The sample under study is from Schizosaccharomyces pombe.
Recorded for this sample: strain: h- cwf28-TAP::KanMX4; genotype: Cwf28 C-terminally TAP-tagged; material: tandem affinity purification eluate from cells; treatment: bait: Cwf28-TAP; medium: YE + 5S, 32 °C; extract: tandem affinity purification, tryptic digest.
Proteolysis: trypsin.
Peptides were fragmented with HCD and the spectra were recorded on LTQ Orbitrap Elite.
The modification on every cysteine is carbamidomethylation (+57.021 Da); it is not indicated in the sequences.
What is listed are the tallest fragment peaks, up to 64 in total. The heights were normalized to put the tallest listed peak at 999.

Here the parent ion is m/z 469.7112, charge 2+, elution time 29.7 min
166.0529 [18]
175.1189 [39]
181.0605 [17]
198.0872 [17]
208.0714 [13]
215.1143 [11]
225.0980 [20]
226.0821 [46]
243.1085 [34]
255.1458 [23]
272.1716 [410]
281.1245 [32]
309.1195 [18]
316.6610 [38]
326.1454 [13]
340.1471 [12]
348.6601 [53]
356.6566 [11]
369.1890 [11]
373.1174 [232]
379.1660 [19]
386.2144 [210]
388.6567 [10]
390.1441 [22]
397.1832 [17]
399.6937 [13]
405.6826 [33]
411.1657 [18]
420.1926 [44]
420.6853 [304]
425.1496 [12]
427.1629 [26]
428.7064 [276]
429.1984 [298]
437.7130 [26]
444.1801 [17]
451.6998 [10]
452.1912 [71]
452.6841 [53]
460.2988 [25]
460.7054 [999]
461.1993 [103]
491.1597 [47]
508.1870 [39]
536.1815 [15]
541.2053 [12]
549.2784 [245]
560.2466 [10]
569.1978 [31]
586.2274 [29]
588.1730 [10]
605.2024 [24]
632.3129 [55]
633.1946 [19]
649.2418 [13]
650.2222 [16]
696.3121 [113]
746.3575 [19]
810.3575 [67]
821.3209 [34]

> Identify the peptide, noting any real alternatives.
1. QNM[Oxidation]YNPR | 99%

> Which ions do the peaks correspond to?
175.1189 is y(1) | 215.1143 is a(2) | 225.0980 is b(2)-H2O | 226.0821 is b(2)-NH3 | 243.1085 is b(2) | 255.1458 is y(2)-NH3 | 272.1716 is y(2) | 316.6610 is y(5)-CH4SO^2 | 326.1454 is b(3)-CH4SO | 340.1471 is y(5)-NH3^2 | 348.6601 is y(5)^2 | 369.1890 is y(3)-NH3 | 373.1174 is b(3)-NH3 | 386.2144 is y(3) | 390.1441 is b(3) | 405.6826 is y(6)^2 | 425.1496 is internal-NM[Oxidation]Y | 437.7130 is parent-CH4SO^2 | 460.7054 is parent-H2O^2 | 461.1993 is parent-NH3^2 | 536.1815 is b(4)-NH3 | 549.2784 is y(4) | 632.3129 is y(5)-CH4SO | 649.2418 is b(5)-H2O | 650.2222 is b(5)-NH3 | 696.3121 is y(5) | 746.3575 is y(6)-CH4SO | 810.3575 is y(6)